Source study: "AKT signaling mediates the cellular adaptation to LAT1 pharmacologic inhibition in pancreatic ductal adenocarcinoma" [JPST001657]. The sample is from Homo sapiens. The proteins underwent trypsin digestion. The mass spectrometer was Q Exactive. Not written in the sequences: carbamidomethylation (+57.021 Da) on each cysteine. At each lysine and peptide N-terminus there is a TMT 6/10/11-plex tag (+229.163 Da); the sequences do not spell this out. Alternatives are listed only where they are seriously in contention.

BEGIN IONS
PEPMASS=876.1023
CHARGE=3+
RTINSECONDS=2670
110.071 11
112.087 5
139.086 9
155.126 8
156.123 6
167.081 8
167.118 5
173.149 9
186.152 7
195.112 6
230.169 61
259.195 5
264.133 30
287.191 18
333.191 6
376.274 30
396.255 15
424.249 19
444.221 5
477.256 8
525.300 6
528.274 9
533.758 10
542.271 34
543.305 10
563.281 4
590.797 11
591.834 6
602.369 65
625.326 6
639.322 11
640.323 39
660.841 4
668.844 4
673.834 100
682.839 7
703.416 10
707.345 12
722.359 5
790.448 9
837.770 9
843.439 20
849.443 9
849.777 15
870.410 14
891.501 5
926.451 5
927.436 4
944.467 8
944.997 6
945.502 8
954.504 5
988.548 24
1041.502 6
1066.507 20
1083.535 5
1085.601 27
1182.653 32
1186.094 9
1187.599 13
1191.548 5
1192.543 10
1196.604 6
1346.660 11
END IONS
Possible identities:
1. GHTDTEGRPPS[Phospho]PPPTSTPEK, 0.99
Modified residues: phosphorylation on S11 | Formula: C104[13C]8H179N28[15N]2O40P | Explained intensity: 74% | Backbone bonds with an ion: 17 of 19 | From protein: Heat shock factor protein 1 (HSF1, Q00613) | Residues: 353-372 | Order not fixed by the main ion series: T5-E6, P18-E19
Fragment matches: 110.071 H immonium | 112.087 R-NH3 immonium | 167.118 int PP-CO | 195.112 int PP | 230.169 cleaved tag | 259.195 a1 | 287.191 b1 | 376.274 y1 | 396.255 a2 | 424.249 b2 | 444.221 int TEGR | 525.300 b3 | 533.758 b8-NH3²⁺ | 542.271 b8²⁺ | 543.305 y8²⁺ | 590.797 b9²⁺ | 591.834 y9²⁺ | 602.369 y3 | 639.322 b10²⁺ | 640.323 b4 | 673.834 b11-H3PO4²⁺ | 703.416 y4 | 722.359 b12-H3PO4²⁺ | 790.448 y5 | 843.439 parent-H3PO4³⁺ | 870.410 b6 | 891.501 y6 | 927.436 b7 | 944.997 y16-H3PO4²⁺ | 945.502 y16-H3PO4²⁺ iso1 | 988.548 y7 | 1066.507 b8-NH3 | 1083.535 b8 | 1085.601 y8 | 1182.653 y9 | 1346.660 b11-H3PO4